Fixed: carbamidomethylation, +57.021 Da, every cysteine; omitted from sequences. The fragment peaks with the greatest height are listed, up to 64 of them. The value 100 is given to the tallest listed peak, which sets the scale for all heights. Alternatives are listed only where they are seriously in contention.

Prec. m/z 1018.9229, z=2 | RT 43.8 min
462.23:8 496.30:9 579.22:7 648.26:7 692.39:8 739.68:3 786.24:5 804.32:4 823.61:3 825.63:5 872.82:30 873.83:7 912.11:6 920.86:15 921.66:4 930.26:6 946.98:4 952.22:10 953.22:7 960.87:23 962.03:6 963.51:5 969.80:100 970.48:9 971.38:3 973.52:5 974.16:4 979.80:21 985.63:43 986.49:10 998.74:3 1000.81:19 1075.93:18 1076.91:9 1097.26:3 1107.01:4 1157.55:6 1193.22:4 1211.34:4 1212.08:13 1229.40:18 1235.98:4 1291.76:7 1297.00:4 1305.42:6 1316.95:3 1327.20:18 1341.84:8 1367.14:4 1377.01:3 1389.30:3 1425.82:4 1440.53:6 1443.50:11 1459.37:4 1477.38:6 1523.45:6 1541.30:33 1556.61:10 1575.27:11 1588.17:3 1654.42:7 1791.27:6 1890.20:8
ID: SPVVITIDS[+79.9663]DS[+79.9663]DGESEVK
Estimated probability: 0.98
Calculated monoisotopic mass: 2035.8276 Da
Precursor mass error: +1.8 ppm
Share of listed intensity explained: 45%
Backbone bonds with an ion: 7 of 17
Source protein: E3 ubiquitin-protein ligase Topors (Topors, Q80Z37)
Observed mass: 2035.831 Da
What each peak is: 462.23 [y4] | 648.26 [y6] | 930.26 [y8] | 1212.08 [y10] | 1327.20 [y11] | 1541.30 [y13] | 1654.42 [y14] | 496.30 [b5] | 1389.30 [b12] | 1575.27 [b14] | 912.11 [y8-H2O] | 1229.40 [y11-H3PO4] | 1443.50 [y13-H3PO4] | 1523.45 [y13-H2O] | 1556.61 [y14-H3PO4] | 579.22 [b6-H2O] | 692.39 [b7-H2O] | 974.16 [b9-H2O] | 1477.38 [b14-H3PO4] | 969.80 [parent-H3PO4 2+]

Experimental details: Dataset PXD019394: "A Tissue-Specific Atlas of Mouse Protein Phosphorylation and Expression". Species sampled: Mus musculus. The sample: run type: fraction series; material: testis; extract: phosphopeptides, SCX-IMAC enrichment; fraction: 2. Proteins were cut into peptides with trypsin. Measured on LTQ Orbitrap (CID). MS2 resolution: low (0.5 m/z tolerance).